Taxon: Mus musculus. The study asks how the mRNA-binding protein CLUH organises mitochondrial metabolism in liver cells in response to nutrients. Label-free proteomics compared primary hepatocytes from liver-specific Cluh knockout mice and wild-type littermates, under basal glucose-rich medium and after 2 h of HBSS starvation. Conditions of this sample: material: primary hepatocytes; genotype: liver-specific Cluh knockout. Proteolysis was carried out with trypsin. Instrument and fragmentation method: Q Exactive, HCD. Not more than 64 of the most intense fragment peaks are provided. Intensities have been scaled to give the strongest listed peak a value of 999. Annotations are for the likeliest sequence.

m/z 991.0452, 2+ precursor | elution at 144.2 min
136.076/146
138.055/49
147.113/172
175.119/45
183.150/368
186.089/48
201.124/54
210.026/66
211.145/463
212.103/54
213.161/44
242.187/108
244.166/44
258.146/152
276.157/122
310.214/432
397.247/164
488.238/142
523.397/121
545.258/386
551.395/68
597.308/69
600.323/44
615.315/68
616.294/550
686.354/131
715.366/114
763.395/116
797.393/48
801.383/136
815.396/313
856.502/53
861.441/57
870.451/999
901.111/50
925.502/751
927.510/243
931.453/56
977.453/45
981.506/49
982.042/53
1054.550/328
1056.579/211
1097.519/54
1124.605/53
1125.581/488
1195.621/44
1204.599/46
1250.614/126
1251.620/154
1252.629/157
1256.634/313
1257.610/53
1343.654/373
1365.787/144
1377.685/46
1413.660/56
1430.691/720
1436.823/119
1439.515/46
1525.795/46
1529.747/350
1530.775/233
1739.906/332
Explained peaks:
147.113: y1+
183.150: internal-IP-CO
211.145: internal-IP
213.161: internal-IV
242.187: b2+
258.146: y2-H2O+
276.157: y2+
310.214: internal-PIV
397.247: internal-PIVS
488.238: y4+
523.397: a5+
545.258: y5+
551.395: b5+
616.294: y6+
715.366: y7+
856.502: b8+
861.441: y17-H2O++
870.451: y17++
925.502: y9+
982.042: precursor-H2O++
1054.550: y10+
1056.579: b10+
1125.581: y11+
1256.634: y12+
1343.654: y13+
1365.787: b13+
1413.660: y14-NH3+
1430.691: y14+
1436.823: b14+
1529.747: y15+
1739.906: y17+
Possible peptides:
1. KIPIVSSMAEPLVAGPDEK (fairly confident, 90%)
Modifications: none | Elemental formula: C88H149N21O28S | Calculated mass: 1980.0602 Da | Error: +7.9 ppm | Organism: Mus musculus